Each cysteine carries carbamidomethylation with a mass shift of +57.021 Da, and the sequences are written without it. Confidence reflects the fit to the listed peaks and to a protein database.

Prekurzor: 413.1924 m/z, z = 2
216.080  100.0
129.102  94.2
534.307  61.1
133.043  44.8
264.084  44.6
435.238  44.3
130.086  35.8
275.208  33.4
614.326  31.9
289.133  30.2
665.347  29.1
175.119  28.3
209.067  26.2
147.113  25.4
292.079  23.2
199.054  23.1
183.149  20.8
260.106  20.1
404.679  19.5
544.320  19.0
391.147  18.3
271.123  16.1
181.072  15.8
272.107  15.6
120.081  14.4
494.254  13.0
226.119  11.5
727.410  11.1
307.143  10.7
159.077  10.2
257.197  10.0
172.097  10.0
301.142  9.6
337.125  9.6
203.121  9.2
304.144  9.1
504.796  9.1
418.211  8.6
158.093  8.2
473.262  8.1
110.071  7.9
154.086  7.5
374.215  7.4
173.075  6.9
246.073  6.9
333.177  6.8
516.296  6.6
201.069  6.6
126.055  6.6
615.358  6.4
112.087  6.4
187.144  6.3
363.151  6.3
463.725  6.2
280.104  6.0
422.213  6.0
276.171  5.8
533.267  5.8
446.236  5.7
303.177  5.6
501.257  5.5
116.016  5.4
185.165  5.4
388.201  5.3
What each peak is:
147.113 → y1+ +K
275.208 → y2+ +K
435.238 → y3+ +C
534.307 → y4+ +V
665.347 → y5+ +M
333.177 → y5++
292.079 → b2+ +CM
391.147 → b3+ +V
129.102 → y1-H2O+
130.086 → y1-NH3+
257.197 → y2-H2O+
418.211 → y3-NH3+
516.296 → y4-H2O+
133.043 → a1+
264.084 → a2+
363.151 → a3+
404.679 → precursor-NH3++
388.201 → VCK internal
Peptide call: CMVCKK (prob. 98%)
Mods: only the fixed ones
Cleavages seen: 5 of 5
Precursor neutral mass: 824.370 Da
Order not fixed by the main ion series: none

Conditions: The sample material stems from Homo sapiens. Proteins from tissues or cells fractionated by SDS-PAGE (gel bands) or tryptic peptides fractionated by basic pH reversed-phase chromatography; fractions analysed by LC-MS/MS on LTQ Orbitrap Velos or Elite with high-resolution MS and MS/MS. Sample conditions: clinical group: histologically normal; time: adult; material: gallbladder; extract: basic reversed-phase peptide fractionation; method: basic reversed-phase fractionation, LTQ Orbitrap Elite; fraction: 06. Fragmentation mode: HCD.